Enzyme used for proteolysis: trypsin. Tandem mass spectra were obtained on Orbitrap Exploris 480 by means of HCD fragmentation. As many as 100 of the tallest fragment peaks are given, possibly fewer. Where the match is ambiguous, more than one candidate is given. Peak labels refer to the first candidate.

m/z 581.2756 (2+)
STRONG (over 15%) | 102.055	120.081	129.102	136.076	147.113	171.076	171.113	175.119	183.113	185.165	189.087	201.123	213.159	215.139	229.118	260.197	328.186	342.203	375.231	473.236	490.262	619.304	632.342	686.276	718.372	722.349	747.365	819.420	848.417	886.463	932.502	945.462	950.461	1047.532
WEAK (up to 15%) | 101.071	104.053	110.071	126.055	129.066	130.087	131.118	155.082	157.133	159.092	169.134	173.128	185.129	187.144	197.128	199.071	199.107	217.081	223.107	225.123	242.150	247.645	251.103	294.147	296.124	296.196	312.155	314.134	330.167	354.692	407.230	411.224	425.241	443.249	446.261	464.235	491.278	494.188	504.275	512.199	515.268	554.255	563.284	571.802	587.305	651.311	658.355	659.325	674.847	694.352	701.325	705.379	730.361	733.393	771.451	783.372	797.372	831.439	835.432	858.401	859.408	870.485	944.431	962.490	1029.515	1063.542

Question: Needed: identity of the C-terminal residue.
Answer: Lysine, symbol K.

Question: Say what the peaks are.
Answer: y1 = 147.113; y2 = 260.197; y4 = 446.261; y5 = 632.342; y6 = 747.365; y7 = 848.417; y8 = 945.462; y8 2+ = 473.236; b2 = 217.081; b3 = 314.134; y1-H2O = 129.102; y1-NH3 = 130.087; y8-H2O 2+ = 464.235; b2-H2O = 199.071; b3-H2O = 296.124; b5-H2O = 512.199; a1 = 102.055; a2 = 189.087; internal PTDWAD = 686.276; W immonium = 159.092

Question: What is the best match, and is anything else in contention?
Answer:
#1 ESPTDWADLK - 0.99
Probably mixed in: LDLTVEDTVR, 2+, precursor 580.81. Ions: y1 = 175.119; b2 = 229.118; b3 = 342.203; b4 = 443.249; y4 = 490.262; y5 = 619.304; y6 = 718.372; y7 = 819.420; y8 = 932.502; y9 = 1047.532